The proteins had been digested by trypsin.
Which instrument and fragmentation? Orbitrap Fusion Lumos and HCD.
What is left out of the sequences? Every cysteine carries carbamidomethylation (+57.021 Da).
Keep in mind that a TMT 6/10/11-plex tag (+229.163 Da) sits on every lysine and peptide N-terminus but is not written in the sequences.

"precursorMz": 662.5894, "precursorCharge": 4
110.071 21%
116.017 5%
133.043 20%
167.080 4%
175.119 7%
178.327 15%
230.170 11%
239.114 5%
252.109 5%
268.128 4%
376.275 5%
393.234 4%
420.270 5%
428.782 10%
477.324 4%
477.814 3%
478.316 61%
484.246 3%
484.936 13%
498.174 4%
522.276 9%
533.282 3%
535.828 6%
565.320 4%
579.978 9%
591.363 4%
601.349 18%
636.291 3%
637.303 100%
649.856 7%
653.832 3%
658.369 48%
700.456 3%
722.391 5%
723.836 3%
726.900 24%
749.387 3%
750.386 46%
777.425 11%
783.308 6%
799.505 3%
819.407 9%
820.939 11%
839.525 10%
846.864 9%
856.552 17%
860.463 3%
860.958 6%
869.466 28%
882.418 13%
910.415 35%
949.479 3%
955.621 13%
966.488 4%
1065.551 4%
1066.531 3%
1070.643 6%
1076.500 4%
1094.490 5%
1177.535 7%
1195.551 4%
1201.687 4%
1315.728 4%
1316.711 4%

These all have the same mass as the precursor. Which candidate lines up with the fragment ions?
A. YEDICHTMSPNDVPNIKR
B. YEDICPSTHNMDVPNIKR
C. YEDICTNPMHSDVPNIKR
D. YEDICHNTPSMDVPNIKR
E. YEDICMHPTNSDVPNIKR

B
Count of matched b and y ions: 16 for A, 27 for B, 16 for C, 19 for D and 16 for E.

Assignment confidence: very high, 99%
Labelled peaks: 110.071 is H immonium | 133.043 is C(cam) immonium | 175.119 is y1 | 230.170 is whole tag | 239.114 is internal-TH | 252.109 is internal-HN | 393.234 is b1 | 420.270 is y5-NH3^2 | 428.782 is y5^2 | 478.316 is y6^2 | 484.936 is y10^3 | 498.174 is internal-HNMD | 522.276 is b2 | 535.828 is y7^2 | 579.978 is y13^3 | 601.349 is y8^2 | 637.303 is b3 | 649.856 is y9-NH3^2 | 658.369 is y9^2 | 722.391 is a4 | 723.836 is b10^2 | 726.900 is y10^2 | 750.386 is b4 | 777.425 is y11^2 | 820.939 is y12^2 | 839.525 is y5-NH3 | 846.864 is b12^2 | 856.552 is y5 | 860.463 is y13-H2O^2 | 860.958 is y13-NH3^2 | 869.466 is y13^2 | 882.418 is a5 | 910.415 is b5 | 949.479 is y14^2 | 955.621 is y6 | 1070.643 is y7 | 1076.500 is b7-H2O | 1094.490 is b7 | 1177.535 is b8-H2O | 1195.551 is b8 | 1201.687 is y8 | 1315.728 is y9